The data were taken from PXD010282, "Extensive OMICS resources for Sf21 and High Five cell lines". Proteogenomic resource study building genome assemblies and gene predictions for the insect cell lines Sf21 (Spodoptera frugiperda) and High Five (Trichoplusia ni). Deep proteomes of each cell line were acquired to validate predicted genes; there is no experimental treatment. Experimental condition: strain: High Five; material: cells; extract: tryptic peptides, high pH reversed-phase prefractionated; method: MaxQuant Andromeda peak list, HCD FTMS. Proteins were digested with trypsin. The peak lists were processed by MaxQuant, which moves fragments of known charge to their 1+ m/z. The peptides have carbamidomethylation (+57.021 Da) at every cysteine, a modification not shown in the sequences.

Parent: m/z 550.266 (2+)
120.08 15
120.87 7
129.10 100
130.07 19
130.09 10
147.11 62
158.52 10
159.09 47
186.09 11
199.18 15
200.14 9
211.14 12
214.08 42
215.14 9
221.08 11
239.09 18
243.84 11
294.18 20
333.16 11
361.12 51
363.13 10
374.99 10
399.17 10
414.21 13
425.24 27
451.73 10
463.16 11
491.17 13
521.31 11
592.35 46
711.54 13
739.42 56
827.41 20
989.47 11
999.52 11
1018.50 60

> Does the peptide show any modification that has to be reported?
Yes, it bears acetylation on the N-terminus and oxidation on M3.

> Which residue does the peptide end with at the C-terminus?
It is lysine (K).

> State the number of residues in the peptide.
Residues: 9.

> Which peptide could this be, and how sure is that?
[+42.0106]-GNM[+15.9949]FANLFK, very high, 99%

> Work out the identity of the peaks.
ion	m/z
Imm-F	120.08
y1-H2O	129.10
y1-NH3	130.09
y1	147.11
a2	186.09
b2	214.08
y2	294.18
internal-FAN	333.16
b3	361.12
b4-NH3	491.17
y4	521.31
y5	592.35
y6	739.42

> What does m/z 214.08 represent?
m/z 214.08, ion b2, the first 2 residues (GN), charge 1+.

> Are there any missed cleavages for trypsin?
No, none.

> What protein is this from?
ADP-ribosylation factor (LOC118269187, A0A2H1VH34, Spodoptera frugiperda), residues 2 to 10.

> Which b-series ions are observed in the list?
b2 and b3.